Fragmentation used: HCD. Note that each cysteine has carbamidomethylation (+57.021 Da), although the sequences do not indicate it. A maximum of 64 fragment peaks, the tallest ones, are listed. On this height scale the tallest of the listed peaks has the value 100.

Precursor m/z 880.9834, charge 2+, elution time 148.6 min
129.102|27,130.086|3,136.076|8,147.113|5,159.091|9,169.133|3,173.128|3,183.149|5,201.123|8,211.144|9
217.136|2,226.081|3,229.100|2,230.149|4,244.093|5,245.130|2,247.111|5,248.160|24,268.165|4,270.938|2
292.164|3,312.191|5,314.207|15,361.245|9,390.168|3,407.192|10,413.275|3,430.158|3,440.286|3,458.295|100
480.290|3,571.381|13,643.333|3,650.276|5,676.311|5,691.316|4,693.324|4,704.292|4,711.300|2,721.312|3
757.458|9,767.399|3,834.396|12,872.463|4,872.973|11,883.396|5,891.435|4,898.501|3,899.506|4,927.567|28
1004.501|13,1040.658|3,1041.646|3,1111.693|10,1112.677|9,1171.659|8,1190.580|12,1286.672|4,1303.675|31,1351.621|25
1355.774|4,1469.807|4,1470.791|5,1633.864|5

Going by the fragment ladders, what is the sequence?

With m/z 880.9834 and charge 2+, the precursor has a neutral mass of 1759.952 Da.

y-ion series, C-terminus onward, starting at 19.018 (water plus a proton):
y1 147.113: +128.095 = K
y2 248.160: +101.047 = T
y3 361.245: +113.085 = L/I
y4 458.295: +97.050 = P
y5 571.381: +113.086 = L/I
y6 757.458: +186.077 = W
y8 927.567: +170.109 = a gap consistent with A + V, or G + L/I
y9 1040.658: +113.091 = L/I
y10 1111.693: +71.035 = A
y? 1469.807: +358.114 = a stretch that the mass alone does not identify
Whole peptide (MH+) minus the last y ion: 291.15 = a gap consistent with K + Y

Take a proton (1.007) as the start and read the b series from the N-terminus:
b2 292.164: +291.157 = a gap consistent with K + Y
b3 407.192: +115.028 = D
b5 650.276: +243.084 = a gap consistent with D + Q, or E + N, or G + W
b6 721.312: +71.036 = A
b7 834.396: +113.084 = L/I
b8 891.435: +57.039 = G
b9 1004.501: +113.066 = L/I
b10 1190.580: +186.079 = W
b11 1303.675: +113.095 = L/I

So far the sequence reads <gap 291.157>D<gap 243.084>ALGLWLPLTK, with masses in place of the unread parts. Read L as L or I.

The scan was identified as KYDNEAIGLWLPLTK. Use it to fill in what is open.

KY accounts for the 291.157 gap (calc. 291.158).
NE accounts for the 243.084 gap (calc. 243.086).
Peptide mass: 1759.951 Da (calculated).

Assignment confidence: 0.99
Fragment ions: {"y1": 147.113, "y2": 248.160, "y3": 361.245, "y4": 458.295, "y5": 571.381, "y6": 757.458, "y8": 927.567, "y9": 1040.658, "y10": 1111.693, "y13": 1469.807, "b2": 292.164, "b3": 407.192, "b5": 650.276, "b6": 721.312, "b7": 834.396, "b8": 891.435, "b9": 1004.501, "b10": 1190.580, "b11": 1303.675, "y1-H2O": 129.102, "y1-NH3": 130.086, "y2-H2O": 230.149, "y4-H2O": 440.286, "b3-NH3": 390.168, "b6-NH3": 704.292, "b11-H2O^2": 643.333, "a6": 693.324, "precursor-NH3^2": 872.463, "int LP-CO": 183.149, "int LP": 211.144, "int NE-H2O": 226.081, "int NE": 244.093, "int PLT": 312.191, "int DNEA": 430.158, "Imm-Y": 136.076, "Imm-W": 159.091}